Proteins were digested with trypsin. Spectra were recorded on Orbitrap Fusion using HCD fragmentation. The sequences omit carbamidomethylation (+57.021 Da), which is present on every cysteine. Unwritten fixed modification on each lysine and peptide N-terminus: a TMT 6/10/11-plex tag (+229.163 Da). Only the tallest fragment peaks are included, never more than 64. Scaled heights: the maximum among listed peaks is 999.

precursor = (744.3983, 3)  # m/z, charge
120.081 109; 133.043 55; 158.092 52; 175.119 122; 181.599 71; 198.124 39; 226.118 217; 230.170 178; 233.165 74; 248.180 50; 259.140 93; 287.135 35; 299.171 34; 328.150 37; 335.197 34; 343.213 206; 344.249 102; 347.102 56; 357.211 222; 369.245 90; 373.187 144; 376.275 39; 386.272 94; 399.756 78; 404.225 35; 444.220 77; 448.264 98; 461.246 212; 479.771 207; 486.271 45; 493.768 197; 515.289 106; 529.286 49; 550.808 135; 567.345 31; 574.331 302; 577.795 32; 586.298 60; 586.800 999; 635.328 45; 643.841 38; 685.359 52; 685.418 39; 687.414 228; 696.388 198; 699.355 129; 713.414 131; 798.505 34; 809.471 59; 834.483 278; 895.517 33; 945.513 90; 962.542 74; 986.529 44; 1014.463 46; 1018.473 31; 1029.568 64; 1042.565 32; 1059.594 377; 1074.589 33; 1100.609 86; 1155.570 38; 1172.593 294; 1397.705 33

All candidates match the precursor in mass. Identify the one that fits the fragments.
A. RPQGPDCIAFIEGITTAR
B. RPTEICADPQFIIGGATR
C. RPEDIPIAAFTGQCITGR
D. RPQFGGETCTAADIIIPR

B fits best. Matched ions (b and y): 2 for A, 19 for B, 2 for C and 2 for D.

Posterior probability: 0.99
Interpreted peaks: 120.081 F immonium, 133.043 C(cam) immonium, 158.092 y1-NH3, 175.119 y1, 198.124 PQ-CO internal, 226.118 PQ internal, 230.170 whole tag, 259.140 y2-NH3, 287.135 GGAT internal, 299.171 IGGA internal, 328.150 PTE internal, 347.102 CAD internal, 357.211 b4 2+, 373.187 PQF internal, 386.272 b1, 404.225 y4, 444.220 y5-NH3, 461.246 y5, 486.271 PQFI internal, 493.768 b6 2+, 529.286 b7 2+, 567.345 b3-NH3, 574.331 y6, 577.795 b8-H2O 2+, 586.800 b8 2+, 635.328 b9 2+, 685.418 a4, 687.414 y7, 696.388 b4-NH3, 699.355 b10 2+, 713.414 b4, 809.471 b5-NH3, 834.483 y8, 945.513 y9-NH3, 962.542 y9, 986.529 b6, 1042.565 y10-NH3, 1059.594 y10, 1155.570 b8-NH3, 1172.593 b8, 1397.705 b10